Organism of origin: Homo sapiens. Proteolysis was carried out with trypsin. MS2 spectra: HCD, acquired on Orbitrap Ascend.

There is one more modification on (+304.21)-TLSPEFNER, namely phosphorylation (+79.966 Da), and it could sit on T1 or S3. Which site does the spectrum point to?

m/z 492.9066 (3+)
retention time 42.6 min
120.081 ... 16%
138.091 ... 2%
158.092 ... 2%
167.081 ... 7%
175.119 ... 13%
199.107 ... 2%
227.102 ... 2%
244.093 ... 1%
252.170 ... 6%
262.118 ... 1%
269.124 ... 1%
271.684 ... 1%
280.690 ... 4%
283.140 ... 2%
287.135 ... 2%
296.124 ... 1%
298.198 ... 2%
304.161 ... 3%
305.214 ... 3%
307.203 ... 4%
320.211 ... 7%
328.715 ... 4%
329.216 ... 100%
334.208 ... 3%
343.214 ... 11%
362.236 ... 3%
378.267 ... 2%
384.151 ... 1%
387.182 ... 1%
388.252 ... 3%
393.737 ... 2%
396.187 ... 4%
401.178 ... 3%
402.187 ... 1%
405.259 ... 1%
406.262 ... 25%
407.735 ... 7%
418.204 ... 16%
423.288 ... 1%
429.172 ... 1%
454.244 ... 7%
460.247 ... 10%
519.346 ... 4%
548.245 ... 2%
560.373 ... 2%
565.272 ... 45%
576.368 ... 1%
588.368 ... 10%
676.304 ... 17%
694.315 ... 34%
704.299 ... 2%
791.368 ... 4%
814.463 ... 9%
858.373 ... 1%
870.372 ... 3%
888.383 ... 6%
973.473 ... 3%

Looking at b1 at 406.262 and b2 at 519.346, the match is with S3, not with T1. The modification is located at S3, i.e. (+304.21)-TLS(+79.97)PEFNER.

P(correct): 99%
Marked peaks:
175.12 y1
304.16 y2
418.20 y3
565.27 y4
283.14 y4++
694.32 y5
791.37 y6
396.19 y6++
406.26 b1
519.35 b2
158.09 y1-NH3
287.14 y2-NH3
401.18 y3-NH3
548.25 y4-NH3
676.30 y5-H2O
387.18 y6-H2O++
973.47 y8-H3PO4
588.37 b3-H3PO4
814.46 b5-H3PO4
378.27 a1
460.25 precursor-H3PO4+++
199.11 internal-PE-CO
227.10 internal-PE
244.09 internal-NE
262.12 internal-FN
120.08 immonium F
305.21 tag ion